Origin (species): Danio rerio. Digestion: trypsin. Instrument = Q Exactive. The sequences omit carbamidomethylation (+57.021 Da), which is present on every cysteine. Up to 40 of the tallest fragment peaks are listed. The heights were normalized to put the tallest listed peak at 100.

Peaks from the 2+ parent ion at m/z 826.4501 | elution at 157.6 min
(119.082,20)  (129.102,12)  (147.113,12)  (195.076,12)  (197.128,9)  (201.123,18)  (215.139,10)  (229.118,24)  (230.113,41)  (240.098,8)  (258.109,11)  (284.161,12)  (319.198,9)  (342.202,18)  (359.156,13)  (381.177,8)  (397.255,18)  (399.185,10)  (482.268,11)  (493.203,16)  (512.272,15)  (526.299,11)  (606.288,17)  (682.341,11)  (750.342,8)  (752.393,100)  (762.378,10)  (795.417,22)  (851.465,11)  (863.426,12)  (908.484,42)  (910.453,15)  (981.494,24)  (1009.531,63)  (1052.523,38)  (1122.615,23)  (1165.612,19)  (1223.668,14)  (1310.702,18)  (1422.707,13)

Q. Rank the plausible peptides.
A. LDISTLTGVPEEHIK
How sure: confident
Competing matches: n/a

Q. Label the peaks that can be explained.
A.
129.102 → y1-18
147.113 → y1
197.128 → internal VP
201.123 → a2
215.139 → internal TL
229.118 → b2
342.202 → b3
397.255 → y3
493.203 → internal PEEH
512.272 → b5-18
526.299 → y4
606.288 → internal PEEHI
752.393 → y6
851.465 → y7
908.484 → y8
1009.531 → y9
1122.615 → y10
1223.668 → y11
1310.702 → y12
Likely interfering peptide: TQEQLAADLAEYTAK (2+, m/z 826.41): b2 230.113, y3 319.198, b3 359.156, y6 682.341, y8 910.453, y9 981.494, y10 1052.523, y11 1165.612, y13 1422.707